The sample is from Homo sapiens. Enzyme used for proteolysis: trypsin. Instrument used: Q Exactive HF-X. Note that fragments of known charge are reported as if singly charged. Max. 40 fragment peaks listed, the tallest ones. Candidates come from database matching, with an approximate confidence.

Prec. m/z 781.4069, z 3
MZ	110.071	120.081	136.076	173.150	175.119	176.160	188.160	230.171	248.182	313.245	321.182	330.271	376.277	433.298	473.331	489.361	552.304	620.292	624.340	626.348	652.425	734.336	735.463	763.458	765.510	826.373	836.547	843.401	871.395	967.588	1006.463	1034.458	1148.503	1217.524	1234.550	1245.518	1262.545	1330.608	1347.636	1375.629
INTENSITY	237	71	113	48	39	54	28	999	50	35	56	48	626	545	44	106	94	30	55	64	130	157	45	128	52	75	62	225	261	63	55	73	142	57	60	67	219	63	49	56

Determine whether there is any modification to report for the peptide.
Yes, a TMT 6/10/11-plex tag on the N-terminus, carbamidomethylation on C3 and a TMT 6/10/11-plex tag on K15.

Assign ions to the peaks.
y(1) (376.277), y(2) (489.361), y(3) (652.425), y(4) (765.510), y(5) (836.547), y(6) (967.588), b(3) (620.292), b(4) (734.336), b(5) (871.395), b(6) (1034.458), b(7) (1148.503), b(8) (1262.545), b(9) (1375.629), b(8)-NH3 (1245.518), a(5) (843.401), a(6) (1006.463), a(8) (1234.550), a(9) (1347.636), immonium H (110.071), immonium Y (136.076), tag ion (230.171)

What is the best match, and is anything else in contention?
[TMT6plex]-TEC[Carbamidomethyl]NHYNNIMALYLK[TMT6plex] (very strong)

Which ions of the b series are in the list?
b3, b4, b5, b6, b7, b8 and b9.

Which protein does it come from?
DNA damage-binding protein 1 (DDB1, Q16531), residues 901 to 915.

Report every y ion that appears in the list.
y1, y2, y3, y4, y5 and y6.